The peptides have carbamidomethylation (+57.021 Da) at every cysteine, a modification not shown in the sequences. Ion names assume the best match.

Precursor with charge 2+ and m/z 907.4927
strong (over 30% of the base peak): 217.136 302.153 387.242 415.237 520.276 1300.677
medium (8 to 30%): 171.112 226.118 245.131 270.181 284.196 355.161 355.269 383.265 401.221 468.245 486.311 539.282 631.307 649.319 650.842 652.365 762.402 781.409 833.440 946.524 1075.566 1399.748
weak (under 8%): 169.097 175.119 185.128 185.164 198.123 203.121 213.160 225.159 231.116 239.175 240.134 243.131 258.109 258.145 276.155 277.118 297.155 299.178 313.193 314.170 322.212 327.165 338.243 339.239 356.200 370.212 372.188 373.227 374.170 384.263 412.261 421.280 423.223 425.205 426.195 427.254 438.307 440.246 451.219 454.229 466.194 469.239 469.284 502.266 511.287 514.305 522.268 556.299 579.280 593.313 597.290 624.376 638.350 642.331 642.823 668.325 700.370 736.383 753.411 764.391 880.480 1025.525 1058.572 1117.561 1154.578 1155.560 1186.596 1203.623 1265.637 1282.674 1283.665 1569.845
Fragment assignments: 276.155 (y2), 423.223 (y3), 520.276 (y4), 649.319 (y5), 762.402 (y6), 833.440 (y7), 946.524 (y8), 1075.566 (y9), 1203.623 (y10), 1300.677 (y11), 650.842 (y11++), 1399.748 (y12), 700.370 (y12++), 1569.845 (y14), 245.131 (b2), 302.153 (b3), 415.237 (b4), 514.305 (b5), 258.145 (y2-H2O), 502.266 (y4-H2O), 631.307 (y5-H2O), 1186.596 (y10-NH3), 593.313 (y10-H2O++), 1282.674 (y11-H2O), 642.331 (y11-NH3++), 217.136 (a2), 387.242 (a4), 486.311 (a5), 171.112 (int IG), 185.128 (int IA), 185.164 (int LV-CO), 198.123 (int PQ-CO), 213.160 (int LV), 226.118 (int PQ), 258.109 (int QE), 270.181 (int GLV), 277.118 (int FE), 284.196 (int IGL), 314.170 (int EIA), 355.161 (int PQE), 374.170 (int EPF), 383.265 (int IGLV), 427.254 (int EIAL), 454.229 (int VPQE), 468.245 (int PQEI), 539.282 (int PQEIA), 652.365 (int PQEIAL)
ID: MIGLVPQEIALEPFEK (99%)
Formula: C84H136N18O24S | Mass error: +0.7 ppm | Matched intensity: 78% | Backbone bonds with an ion: 13 of 15 | From protein: ABC transporter, ATP-binding protein (SPO3642, Q5LMC2) | Organism: Ruegeria pomeroyi | Order not fixed by the main ion series: M1-I2, E15-K16

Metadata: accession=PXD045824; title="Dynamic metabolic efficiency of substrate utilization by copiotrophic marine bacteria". Species in the dataset: Alteromonas macleodii and Ruegeria pomeroyi DSS-3. Experimental condition: strain: DSS-3; material: cells; medium: glucose + acetate. Protease used: trypsin. What were the spectra measured on? Orbitrap Fusion.